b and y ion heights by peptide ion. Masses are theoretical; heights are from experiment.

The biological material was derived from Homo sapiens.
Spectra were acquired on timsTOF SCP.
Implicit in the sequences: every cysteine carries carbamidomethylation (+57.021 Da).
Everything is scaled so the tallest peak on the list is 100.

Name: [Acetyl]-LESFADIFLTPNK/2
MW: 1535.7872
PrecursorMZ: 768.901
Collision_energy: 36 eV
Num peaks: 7
261.1557 63 y2
285.1445 37 b2
358.2085 61 y3
459.2562 100 y4
1078.5455 36 b9
1179.5933 19 b10
1390.6890 28 b12

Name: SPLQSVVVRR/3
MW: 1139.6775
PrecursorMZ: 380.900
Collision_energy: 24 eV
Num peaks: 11
358.2323 28 y6²⁺
422.2616 62 y7²⁺
426.2347 42 b4
430.2885 42 y3
478.8036 100 y8²⁺
527.3300 53 y9²⁺
529.3569 41 y4
628.4253 15 y5
715.4573 36 y6
810.4720 41 b8
843.5159 23 y7

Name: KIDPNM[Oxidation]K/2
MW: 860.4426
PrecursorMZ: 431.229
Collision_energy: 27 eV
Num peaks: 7
294.1482 87 y2
357.2133 65 b3
408.1911 100 y3
505.2439 79 y4
568.3090 44 b5
620.2708 60 y5
733.3549 37 y6

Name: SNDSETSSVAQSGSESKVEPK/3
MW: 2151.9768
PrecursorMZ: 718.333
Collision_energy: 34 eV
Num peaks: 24
244.1656 89 y2
317.1092 34 b3
373.2082 62 y3
404.1412 63 b4
472.2766 6 y4
480.7535 100 y9²⁺
524.2695 78 y10²⁺
533.1838 99 b5
588.2988 69 y11²⁺
600.3715 44 y5
623.8173 93 y12²⁺
634.2314 67 b6
673.3515 52 y13²⁺
687.4036 75 y6
760.3835 20 y15²⁺
808.2955 97 b8
810.9074 74 y16²⁺
875.4287 73 y17²⁺
960.4996 29 y9
976.4582 77 y19²⁺
978.4011 79 b10
1047.5317 61 y10
1175.5902 22 y11
1246.6273 23 y12

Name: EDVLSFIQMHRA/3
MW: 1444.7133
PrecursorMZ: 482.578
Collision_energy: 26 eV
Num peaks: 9
378.2027 100 y6²⁺
383.2150 35 y3
451.7369 81 y7²⁺
495.2529 37 y8²⁺
514.2555 96 y4
551.7949 57 y9²⁺
642.3140 67 y5
755.3981 7 y6
902.4665 64 y7

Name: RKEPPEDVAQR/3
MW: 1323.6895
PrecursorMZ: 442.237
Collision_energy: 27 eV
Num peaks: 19
256.1530 48 b4²⁺
285.2033 38 b2
303.1775 9 y2
304.6794 48 b5²⁺
369.2007 42 b6²⁺
374.2146 95 y3
407.7063 49 y7²⁺
414.2459 100 b3
426.7141 72 b7²⁺
456.2327 59 y8²⁺
473.2831 65 y4
511.2987 32 b4
584.8015 5 y10²⁺
588.3100 97 y5
717.3526 33 y6
737.3940 44 b6
814.4053 96 y7
852.4210 38 b7
911.4581 40 y8

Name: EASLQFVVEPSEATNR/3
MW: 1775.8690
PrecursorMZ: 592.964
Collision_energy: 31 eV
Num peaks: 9
390.2096 25 y3
452.2120 100 y8²⁺
461.2467 82 y4
529.2617 50 b5
590.2892 59 y5
676.3301 22 b6
677.3213 50 y6
774.3741 91 y7
775.3985 70 b7

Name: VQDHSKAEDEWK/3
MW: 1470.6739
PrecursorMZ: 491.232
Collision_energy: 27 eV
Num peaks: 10
333.1921 48 y2
480.2201 100 b4
496.7378 94 y8²⁺
565.2673 29 y9²⁺
567.2521 56 b5
570.2518 84 b10²⁺
577.2617 72 y4
622.7808 94 y10²⁺
686.8101 74 y11²⁺
777.3414 63 y6

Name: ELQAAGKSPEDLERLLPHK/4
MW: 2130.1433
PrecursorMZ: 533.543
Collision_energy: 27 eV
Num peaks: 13
371.1925 22 b3
381.2245 37 y3
442.2296 81 b4
494.3085 70 y4
503.3138 100 y8²⁺
560.8273 11 y9²⁺
607.3926 60 y5
625.3486 81 y10²⁺
673.8750 87 y11²⁺
717.3910 70 y12²⁺
781.4385 33 y13²⁺
809.9492 55 y14²⁺
880.9863 61 y16²⁺